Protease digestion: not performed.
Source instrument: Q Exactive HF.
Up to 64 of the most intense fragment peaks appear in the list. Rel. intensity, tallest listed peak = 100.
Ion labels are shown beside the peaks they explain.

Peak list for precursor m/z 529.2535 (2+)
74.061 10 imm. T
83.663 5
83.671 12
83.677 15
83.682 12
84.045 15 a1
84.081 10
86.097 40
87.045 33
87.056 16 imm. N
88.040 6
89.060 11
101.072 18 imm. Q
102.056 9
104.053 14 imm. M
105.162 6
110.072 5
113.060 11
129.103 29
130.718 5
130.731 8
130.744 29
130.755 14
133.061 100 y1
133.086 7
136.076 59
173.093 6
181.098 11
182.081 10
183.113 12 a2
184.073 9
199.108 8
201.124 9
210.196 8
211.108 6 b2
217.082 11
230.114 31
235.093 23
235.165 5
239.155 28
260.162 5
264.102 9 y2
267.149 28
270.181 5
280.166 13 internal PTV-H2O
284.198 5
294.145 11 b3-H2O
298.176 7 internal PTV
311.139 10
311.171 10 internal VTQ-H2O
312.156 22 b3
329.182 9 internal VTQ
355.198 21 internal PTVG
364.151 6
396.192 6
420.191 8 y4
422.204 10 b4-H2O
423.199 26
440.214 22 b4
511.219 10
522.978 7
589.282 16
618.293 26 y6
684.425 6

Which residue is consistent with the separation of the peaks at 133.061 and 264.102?
Observed difference: 131.041. Matching residue: methionine (M). Residue mass: 131.040.

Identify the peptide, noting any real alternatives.
(-17.03)-QVTQPTVGMN (confident)

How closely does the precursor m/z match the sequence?
The m/z should be 529.2528 in theory, so the error is +1.4 ppm.

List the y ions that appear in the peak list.
y1, y2, y4 and y6.

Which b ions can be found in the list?
b2, b3 and b4.